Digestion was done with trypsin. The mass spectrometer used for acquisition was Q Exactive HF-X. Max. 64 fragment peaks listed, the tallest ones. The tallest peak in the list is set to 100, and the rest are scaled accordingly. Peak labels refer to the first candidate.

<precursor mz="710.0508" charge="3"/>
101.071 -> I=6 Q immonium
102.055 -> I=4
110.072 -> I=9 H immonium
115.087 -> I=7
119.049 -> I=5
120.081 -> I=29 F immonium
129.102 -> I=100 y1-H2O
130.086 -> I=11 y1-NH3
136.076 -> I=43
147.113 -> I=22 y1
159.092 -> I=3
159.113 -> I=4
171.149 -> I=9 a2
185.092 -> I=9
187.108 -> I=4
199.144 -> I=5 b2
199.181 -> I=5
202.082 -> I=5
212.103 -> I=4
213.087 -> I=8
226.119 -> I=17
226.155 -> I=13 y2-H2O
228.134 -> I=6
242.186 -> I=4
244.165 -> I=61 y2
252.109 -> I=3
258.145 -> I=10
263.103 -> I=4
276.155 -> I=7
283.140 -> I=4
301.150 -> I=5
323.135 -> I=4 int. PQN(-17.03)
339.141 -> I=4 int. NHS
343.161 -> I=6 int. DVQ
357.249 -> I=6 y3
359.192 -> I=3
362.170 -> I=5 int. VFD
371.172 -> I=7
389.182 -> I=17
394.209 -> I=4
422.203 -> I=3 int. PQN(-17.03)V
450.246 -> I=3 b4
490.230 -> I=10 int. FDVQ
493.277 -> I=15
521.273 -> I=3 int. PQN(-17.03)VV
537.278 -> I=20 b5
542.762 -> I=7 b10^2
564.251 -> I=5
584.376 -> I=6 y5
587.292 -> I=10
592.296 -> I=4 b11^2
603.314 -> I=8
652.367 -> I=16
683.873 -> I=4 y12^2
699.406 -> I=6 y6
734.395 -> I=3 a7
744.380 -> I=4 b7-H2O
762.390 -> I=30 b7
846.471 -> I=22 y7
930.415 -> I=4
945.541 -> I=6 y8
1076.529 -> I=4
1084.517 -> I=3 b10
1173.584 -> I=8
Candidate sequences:
1. VVNHSPQPQN(-17.03)VVFDVQIPK | doubtful
2. VVNHSPQPQ(-17.03)NVVFDVQIPK | doubtful
Precursor neutral mass: 2127.131 Da